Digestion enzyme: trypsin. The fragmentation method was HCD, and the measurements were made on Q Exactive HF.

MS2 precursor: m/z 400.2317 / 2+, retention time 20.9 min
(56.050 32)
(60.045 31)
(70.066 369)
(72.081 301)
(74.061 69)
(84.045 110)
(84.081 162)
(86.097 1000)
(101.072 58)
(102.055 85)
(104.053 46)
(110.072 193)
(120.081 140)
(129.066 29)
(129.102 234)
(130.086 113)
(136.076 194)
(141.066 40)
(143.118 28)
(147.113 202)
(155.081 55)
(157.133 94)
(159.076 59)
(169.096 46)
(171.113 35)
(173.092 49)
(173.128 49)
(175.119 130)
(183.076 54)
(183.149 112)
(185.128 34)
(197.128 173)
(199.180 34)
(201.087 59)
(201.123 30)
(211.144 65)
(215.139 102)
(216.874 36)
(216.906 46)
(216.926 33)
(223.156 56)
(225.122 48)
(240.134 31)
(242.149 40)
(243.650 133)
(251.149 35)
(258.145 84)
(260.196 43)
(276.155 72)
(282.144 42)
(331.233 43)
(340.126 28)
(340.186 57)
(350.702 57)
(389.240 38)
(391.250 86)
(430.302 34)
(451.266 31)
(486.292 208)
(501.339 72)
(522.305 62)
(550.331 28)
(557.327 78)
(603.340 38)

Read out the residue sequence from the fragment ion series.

Charge 2+ and m/z 400.2317 put the neutral mass of the precursor at 798.449 Da.

The y series goes from the C-terminus, and its starting value is water plus a proton (19.018):
y1 147.113: +128.095 = K
y2 276.155: +129.042 = E
y3 389.240: +113.085 = L/I
y4 486.292: +97.052 = P
y5 557.327: +71.035 = A
Last y ion to MH+: 242.13 = a gap, perhaps E + L/I, or K + N

So far the sequence reads [242.13]APLEK, with masses in place of the unread parts. Read L as L or I.

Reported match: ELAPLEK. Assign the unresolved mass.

242.13: EL, 242.127 by calculation
Total: 798.449 Da calculated, 798.449 Da from the precursor.

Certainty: secure
Interpreted peaks: 70.066 P immonium, 84.045 E-H2O immonium, 84.081 K-NH3 immonium, 86.097 L/I immonium, 102.055 a1+, 129.102 y1-H2O+, 130.086 y1-NH3+, 147.113 y1+, 157.133 internal LA-CO, 169.096 internal AP, 183.149 internal PL-CO, 185.128 internal LA, 211.144 internal PL, 215.139 a2+, 225.122 b2-H2O+, 243.650 y4++, 258.145 y2-H2O+, 276.155 y2+, 340.186 internal PLE, 389.240 y3+, 486.292 y4+, 557.327 y5+